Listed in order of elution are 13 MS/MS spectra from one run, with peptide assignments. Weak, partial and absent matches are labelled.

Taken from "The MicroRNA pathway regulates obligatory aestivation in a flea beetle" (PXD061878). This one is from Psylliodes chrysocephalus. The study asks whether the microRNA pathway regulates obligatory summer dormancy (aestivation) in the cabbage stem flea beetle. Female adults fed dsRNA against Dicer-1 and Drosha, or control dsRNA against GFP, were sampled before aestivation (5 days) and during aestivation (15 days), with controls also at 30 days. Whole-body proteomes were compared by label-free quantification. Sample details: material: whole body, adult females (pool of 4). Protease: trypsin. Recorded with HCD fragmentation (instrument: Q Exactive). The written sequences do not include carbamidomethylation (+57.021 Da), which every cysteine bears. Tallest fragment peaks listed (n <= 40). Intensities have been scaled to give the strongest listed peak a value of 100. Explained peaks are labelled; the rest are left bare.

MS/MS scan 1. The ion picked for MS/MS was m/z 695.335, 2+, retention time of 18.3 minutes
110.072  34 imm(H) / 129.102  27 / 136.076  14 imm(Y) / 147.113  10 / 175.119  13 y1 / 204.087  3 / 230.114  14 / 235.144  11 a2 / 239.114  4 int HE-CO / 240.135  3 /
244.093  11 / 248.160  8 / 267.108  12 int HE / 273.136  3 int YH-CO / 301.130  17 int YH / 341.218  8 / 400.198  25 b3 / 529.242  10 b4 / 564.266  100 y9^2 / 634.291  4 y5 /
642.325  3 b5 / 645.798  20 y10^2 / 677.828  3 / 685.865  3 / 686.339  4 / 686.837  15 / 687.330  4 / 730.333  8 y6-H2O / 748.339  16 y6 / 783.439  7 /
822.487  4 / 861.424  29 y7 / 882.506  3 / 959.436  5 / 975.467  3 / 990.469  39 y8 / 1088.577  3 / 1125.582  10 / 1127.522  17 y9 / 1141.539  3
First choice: VYHELNCEVAR
How sure: 98%
Close rivals: none close
Elemental formula: C59H92N18O19S; Theoretical neutral mass: 1388.6507 Da; Intensity explained: 71%; Source protein: Cytochrome P450 (PSYICH_LOCUS4892, A0A9P0CI13); Precursor neutral mass: 1388.655 Da

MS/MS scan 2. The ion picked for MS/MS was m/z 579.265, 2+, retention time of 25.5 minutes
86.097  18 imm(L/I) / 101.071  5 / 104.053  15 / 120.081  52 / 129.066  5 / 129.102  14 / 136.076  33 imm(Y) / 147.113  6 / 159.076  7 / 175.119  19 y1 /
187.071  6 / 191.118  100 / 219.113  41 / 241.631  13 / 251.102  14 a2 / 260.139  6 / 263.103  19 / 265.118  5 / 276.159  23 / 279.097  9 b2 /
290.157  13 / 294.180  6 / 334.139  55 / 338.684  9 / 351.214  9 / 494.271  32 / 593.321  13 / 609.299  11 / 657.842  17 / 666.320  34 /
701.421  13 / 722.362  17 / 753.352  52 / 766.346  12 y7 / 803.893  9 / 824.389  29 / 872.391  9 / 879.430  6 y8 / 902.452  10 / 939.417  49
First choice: DYIADNAGYR
How sure: 50%
Close rivals: none close
Precursor neutral mass: 1156.515 Da

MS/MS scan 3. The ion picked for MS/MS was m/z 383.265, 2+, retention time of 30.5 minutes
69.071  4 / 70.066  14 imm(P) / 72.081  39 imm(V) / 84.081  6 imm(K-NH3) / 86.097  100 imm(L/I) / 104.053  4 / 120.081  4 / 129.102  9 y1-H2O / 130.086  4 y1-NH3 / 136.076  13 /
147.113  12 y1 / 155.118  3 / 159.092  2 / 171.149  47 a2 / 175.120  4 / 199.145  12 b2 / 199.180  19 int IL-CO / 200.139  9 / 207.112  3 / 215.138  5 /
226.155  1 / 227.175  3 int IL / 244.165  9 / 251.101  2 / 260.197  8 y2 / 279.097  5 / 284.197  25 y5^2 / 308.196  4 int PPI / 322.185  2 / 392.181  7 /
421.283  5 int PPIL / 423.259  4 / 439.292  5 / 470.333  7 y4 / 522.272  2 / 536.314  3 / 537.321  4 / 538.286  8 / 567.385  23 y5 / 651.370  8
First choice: VVPPILK
How sure: 45%
Close rivals: none close
Precursor neutral mass: 764.515 Da

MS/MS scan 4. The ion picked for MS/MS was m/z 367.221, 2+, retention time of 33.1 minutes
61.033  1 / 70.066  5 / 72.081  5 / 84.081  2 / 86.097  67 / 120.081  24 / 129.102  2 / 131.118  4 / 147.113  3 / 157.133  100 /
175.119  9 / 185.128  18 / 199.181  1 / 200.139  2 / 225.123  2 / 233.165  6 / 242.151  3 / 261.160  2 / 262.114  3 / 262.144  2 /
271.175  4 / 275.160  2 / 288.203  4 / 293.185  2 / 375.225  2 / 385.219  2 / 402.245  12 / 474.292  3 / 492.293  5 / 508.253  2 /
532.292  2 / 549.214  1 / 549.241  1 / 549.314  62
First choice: none found
Precursor neutral mass: 732.427 Da

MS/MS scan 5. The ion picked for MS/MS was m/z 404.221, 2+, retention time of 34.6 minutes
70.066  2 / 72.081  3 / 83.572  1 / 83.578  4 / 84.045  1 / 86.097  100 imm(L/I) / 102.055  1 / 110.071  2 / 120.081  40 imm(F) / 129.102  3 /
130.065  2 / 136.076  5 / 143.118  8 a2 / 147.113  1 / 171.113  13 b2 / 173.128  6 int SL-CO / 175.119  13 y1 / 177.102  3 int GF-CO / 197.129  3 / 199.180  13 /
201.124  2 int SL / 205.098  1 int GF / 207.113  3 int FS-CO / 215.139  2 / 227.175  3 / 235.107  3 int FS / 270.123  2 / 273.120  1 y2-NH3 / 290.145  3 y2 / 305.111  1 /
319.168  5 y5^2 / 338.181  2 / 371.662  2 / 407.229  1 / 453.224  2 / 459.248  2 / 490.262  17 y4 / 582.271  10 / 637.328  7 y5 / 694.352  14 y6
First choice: LGFSLDR
How sure: 85%
Close rivals: none close
Elemental formula: C36H58N10O11; Theoretical neutral mass: 806.4287 Da; Intensity explained: 78%; Source protein: NADP-dependent oxidoreductase domain-containing protein (PSYICH_LOCUS9235, A0A9P0GFQ7); Precursor neutral mass: 806.427 Da

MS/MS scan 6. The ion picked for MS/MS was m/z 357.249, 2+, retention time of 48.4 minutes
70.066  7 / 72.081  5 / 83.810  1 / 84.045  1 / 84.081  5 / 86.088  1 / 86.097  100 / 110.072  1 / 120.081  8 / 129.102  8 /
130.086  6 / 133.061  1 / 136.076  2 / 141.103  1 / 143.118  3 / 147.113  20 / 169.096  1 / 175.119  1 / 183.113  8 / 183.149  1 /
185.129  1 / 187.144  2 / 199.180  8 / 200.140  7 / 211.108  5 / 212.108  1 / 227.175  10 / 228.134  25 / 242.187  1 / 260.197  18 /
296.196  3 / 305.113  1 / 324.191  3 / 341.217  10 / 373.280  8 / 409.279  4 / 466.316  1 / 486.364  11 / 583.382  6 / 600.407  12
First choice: not identified
Precursor neutral mass: 712.483 Da

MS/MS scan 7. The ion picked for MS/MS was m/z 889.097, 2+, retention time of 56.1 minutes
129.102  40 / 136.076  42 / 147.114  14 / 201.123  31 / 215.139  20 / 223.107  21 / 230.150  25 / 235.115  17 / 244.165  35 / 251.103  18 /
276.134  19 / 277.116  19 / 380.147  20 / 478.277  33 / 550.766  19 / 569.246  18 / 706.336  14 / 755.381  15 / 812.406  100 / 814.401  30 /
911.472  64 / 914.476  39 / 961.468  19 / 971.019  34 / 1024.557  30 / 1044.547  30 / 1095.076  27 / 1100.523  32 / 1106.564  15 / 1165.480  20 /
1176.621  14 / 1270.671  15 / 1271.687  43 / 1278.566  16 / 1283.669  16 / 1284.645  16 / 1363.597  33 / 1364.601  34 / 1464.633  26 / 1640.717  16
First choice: unidentified
Precursor neutral mass: 1776.179 Da

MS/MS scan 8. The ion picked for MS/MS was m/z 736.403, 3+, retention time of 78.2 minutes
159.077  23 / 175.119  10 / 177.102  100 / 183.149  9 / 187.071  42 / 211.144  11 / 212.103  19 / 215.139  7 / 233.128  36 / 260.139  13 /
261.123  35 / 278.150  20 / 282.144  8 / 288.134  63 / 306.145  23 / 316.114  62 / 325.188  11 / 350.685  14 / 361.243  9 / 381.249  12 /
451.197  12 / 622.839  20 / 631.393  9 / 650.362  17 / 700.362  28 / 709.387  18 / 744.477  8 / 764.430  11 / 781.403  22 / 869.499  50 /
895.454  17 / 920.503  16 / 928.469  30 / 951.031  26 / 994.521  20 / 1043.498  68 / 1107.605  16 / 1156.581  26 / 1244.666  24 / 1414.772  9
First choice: unidentified
Precursor neutral mass: 2206.187 Da

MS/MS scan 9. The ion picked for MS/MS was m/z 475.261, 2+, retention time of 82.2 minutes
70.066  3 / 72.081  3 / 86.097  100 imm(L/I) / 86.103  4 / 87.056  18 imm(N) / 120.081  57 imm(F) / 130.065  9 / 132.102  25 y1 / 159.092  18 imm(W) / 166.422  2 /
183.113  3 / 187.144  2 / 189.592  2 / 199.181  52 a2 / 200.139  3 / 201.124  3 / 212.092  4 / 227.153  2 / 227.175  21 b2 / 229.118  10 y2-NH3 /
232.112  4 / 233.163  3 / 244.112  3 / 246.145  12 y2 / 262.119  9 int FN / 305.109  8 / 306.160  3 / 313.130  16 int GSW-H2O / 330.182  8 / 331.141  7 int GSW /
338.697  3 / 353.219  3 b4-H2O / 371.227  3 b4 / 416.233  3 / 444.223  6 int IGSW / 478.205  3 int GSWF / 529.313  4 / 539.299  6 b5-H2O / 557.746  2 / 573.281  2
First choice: IIGSWFNL
How sure: 60%
Close rivals: none close
Precursor neutral mass: 948.507 Da

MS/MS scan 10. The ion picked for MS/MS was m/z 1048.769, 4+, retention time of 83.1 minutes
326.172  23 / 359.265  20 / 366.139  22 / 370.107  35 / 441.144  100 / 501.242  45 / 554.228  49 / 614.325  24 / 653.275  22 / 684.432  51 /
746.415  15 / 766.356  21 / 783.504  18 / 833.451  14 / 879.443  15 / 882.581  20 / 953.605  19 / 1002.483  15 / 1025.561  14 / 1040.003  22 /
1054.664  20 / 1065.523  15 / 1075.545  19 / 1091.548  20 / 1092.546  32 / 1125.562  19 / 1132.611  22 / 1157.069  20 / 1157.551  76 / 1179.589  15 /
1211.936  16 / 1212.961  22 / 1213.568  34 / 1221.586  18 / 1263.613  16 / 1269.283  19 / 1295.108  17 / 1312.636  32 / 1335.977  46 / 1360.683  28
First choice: unidentified
Precursor neutral mass: 4191.047 Da

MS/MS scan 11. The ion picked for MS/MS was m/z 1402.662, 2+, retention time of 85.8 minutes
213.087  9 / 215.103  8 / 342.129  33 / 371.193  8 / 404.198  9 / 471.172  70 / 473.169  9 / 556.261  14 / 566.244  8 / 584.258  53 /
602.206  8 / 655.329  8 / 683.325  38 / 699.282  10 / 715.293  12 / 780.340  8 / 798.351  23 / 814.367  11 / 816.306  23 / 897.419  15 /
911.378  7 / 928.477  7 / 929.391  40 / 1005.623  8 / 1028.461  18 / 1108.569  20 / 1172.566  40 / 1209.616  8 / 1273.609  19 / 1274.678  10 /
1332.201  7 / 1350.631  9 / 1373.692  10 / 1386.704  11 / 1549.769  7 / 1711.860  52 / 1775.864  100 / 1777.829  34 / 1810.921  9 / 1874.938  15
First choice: unidentified
Precursor neutral mass: 2803.309 Da

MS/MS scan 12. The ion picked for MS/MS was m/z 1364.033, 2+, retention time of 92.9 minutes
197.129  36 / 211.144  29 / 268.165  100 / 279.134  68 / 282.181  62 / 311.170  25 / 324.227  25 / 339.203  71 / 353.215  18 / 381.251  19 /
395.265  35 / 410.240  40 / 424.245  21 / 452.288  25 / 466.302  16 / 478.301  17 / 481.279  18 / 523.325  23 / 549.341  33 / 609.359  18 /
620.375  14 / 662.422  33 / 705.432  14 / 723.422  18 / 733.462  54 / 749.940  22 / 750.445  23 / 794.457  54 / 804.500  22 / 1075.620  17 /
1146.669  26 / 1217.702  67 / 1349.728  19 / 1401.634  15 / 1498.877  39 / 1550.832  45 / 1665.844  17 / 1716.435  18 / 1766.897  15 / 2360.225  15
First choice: no reliable match
Precursor neutral mass: 2726.051 Da

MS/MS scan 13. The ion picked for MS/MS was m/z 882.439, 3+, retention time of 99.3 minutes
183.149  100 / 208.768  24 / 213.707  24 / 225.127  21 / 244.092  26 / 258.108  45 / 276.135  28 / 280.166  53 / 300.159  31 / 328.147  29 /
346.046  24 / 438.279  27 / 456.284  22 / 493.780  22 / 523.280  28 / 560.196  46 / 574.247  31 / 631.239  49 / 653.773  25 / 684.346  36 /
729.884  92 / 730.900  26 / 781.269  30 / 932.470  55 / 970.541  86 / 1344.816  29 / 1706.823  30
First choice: unassigned
Precursor neutral mass: 2644.295 Da